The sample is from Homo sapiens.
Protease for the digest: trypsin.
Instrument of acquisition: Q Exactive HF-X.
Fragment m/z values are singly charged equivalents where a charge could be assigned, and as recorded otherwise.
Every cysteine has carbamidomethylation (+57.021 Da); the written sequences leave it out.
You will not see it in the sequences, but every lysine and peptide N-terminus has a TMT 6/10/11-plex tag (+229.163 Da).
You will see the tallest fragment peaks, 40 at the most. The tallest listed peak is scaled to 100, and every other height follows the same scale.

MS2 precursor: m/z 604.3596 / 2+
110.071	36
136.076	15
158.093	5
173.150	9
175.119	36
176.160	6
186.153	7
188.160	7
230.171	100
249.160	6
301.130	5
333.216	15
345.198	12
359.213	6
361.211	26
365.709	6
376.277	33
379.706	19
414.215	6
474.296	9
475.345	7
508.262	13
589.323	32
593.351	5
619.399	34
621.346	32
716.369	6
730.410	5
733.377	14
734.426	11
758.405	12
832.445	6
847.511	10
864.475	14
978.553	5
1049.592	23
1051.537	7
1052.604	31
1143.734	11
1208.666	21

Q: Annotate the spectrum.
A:
| m/z | ion |
|---|---|
| 376.277 | y1 +K |
| 475.345 | y2 +V |
| 619.399 | y4 +GS |
| 734.426 | y5 +D |
| 847.511 | y6 +L |
| 361.211 | b1 +M |
| 474.296 | b2 +L |
| 589.323 | b3 +D |
| 733.377 | b5 +GS |
| 832.445 | b6 +V |
| 333.216 | a1 |
| 230.171 | tag ion |

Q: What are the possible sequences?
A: MLDGSVK
Est. probability: 0.95

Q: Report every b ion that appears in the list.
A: b1, b2, b3, b5 and b6.

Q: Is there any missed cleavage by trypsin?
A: None were missed.